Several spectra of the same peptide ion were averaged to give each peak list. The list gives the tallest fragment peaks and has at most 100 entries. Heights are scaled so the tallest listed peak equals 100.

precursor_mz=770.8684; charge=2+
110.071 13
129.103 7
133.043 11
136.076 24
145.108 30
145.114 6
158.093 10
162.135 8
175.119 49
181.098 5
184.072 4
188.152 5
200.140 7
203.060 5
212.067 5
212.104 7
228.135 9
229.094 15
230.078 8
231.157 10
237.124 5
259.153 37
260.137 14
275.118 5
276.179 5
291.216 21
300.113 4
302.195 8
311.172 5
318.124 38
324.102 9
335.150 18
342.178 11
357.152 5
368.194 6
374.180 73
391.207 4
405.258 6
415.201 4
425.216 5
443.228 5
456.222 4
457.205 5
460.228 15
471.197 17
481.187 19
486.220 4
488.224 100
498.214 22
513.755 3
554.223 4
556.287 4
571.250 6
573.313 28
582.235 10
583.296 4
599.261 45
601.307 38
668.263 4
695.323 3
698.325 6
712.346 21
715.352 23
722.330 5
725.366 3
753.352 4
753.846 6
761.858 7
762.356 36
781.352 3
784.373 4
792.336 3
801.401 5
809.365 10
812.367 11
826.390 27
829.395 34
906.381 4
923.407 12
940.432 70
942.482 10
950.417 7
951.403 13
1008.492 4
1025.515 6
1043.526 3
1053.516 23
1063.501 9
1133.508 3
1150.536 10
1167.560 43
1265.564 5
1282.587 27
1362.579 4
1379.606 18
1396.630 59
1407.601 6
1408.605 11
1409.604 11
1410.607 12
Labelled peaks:
175.12: y1 +R
335.15: y2 +C(cam)
498.21: y3 +Y
599.26: y4 +T
712.35: y5 +I
826.39: y6 +N
940.43: y7 +N
1053.52: y8 +I
1167.56: y9 +N
1282.59: y10 +D
259.15: b1 +(itraq4)-N
374.18: b2 +D
488.22: b3 +N
601.31: b4 +I
715.35: b5 +N
829.40: b6 +N
942.48: b7 +I
1043.53: b8 +T
158.09: y1-NH3
318.12: y2-NH3
481.19: y3-NH3
582.24: y4-NH3
695.32: y5-NH3
809.37: y6-NH3
923.41: y7-NH3
1150.54: y9-NH3
1265.56: y10-NH3
357.15: b2-NH3
471.20: b3-NH3
583.30: b4-H2O
698.33: b5-NH3
812.37: b6-NH3
1025.52: b8-H2O
231.16: a1
460.23: a3
573.31: a4
801.40: a6
761.86: p-H2O++
762.36: p-NH3++
200.14: internal-NI-CO
228.14: internal-NI
229.09: internal-NN
230.08: internal-DN
324.10: internal-YC(cam)
342.18: internal-NIN
443.23: internal-NNIT
456.22: internal-NINN
457.21: internal-DNIN
133.04: C(cam) immonium
136.08: Y immonium
145.11: cleaved tag
Best match: (itraq4)-NDNINNITYC(cam)R [99%]
Mods: an iTRAQ 4-plex tag on the N-terminus and carbamidomethylation on C10
Molecular formula: C60[13C]3H101N20[15N]O22S
Calculated monoisotopic mass: 1539.7222 Da
From protein: GMP synthase [glutamine-hydrolyzing] (GMPS, Q8IJR9)
Location: 121-131
Order not fixed by the main ion series: none

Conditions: This one is from Plasmodium falciparum. Ions fragmented via HCD.